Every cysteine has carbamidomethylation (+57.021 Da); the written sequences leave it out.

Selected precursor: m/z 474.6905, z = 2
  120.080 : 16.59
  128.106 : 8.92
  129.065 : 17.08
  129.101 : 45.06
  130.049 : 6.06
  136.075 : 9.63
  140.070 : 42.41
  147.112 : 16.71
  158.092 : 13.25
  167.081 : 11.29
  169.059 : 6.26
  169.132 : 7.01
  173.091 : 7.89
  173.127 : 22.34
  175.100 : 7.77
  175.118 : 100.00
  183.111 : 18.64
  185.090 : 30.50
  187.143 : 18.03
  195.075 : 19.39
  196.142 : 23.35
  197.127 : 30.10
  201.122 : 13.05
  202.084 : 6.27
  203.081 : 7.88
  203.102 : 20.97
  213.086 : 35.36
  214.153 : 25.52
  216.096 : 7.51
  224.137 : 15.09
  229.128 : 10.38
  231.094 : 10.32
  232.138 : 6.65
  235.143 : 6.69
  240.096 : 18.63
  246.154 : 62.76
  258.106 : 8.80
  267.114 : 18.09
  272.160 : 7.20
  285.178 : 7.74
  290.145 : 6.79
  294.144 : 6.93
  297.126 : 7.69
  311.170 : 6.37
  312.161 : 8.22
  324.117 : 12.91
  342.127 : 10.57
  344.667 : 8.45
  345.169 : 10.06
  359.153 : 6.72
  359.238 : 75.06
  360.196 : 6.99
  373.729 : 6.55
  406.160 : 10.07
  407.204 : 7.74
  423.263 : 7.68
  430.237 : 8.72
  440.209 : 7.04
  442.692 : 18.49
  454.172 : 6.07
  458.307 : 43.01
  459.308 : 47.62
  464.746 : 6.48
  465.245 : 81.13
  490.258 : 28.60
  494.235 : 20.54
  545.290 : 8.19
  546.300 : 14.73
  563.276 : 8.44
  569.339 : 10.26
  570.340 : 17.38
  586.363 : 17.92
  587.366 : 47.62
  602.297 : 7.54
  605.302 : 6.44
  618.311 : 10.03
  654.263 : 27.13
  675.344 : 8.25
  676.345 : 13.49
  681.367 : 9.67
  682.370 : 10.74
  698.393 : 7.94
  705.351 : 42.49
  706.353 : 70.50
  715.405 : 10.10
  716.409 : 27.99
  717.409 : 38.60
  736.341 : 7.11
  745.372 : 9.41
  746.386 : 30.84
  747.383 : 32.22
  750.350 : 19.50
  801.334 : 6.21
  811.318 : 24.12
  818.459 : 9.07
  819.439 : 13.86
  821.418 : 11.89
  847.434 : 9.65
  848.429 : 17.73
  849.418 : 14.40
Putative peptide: M(ox)FCSTMR (0.90)
Formula: C37H61N11O12S3
Calculated monoisotopic mass: 947.3663 Da
Bonds covered: 5 of 6
Fragment assignments: 175.118 is y1; 654.263 is y5; 494.235 is y4; 442.692 is precursor-CH4SO(2+); 267.114 is a2; 120.080 is F immonium; 158.092 is y1-NH3; 407.204 is y3; 801.334 is y6

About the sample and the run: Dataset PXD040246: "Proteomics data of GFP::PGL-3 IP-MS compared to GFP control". The material is from Caenorhabditis elegans. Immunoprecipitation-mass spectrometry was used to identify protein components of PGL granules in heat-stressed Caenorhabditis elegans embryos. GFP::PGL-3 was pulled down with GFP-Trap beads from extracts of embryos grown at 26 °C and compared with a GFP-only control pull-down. Recorded for this sample: material: embryos; treatment: heat stress (26 °C); extract: GFP-Trap immunoprecipitation. The proteins underwent trypsin digestion. Fragmentation was carried out by HCD, with Orbitrap Exploris 480 as the instrument.